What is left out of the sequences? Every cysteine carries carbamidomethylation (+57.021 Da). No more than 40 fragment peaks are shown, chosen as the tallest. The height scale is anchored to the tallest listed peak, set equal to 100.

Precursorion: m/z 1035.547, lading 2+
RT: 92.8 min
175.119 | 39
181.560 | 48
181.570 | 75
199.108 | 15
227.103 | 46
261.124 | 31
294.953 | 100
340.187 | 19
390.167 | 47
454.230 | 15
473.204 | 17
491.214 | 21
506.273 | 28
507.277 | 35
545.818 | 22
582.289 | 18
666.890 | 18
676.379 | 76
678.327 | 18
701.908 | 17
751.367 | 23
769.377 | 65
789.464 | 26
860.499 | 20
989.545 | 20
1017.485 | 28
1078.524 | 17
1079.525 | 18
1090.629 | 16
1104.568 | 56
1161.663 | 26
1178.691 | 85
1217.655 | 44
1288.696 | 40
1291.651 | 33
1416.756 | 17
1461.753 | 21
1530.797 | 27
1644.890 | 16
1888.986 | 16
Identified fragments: 175.119 y1 +R, 676.379 y6, 789.464 y7 +L, 860.499 y8 +A, 989.545 y9 +E, 1104.568 y10 +D, 1217.655 y11 +L, 1288.696 y12 +A, 1416.756 y13 +Q, 1530.797 y14 +N, 340.187 IPE internal, 454.230 PELN internal, 582.289 PELNQ internal
Sequences that fit:
#1 SIPELNQALDEALPSVFAR: secure, 99%
Molecular formula: C92H148N24O30
Backbone bonds with an ion: 10 of 18
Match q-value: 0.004
Species: Saccharomyces cerevisiae
Precursor neutral mass: 2069.079 Da
Stretches of unproven order: S1-L5, P14-A18

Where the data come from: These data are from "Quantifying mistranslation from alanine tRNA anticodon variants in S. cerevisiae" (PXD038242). Material from Saccharomyces cerevisiae was analysed. The sample: material: cells; medium: medium lacking leucine and uracil. Protease used: trypsin. The measurements used Orbitrap Eclipse as the mass spectrometer and HCD for fragmentation.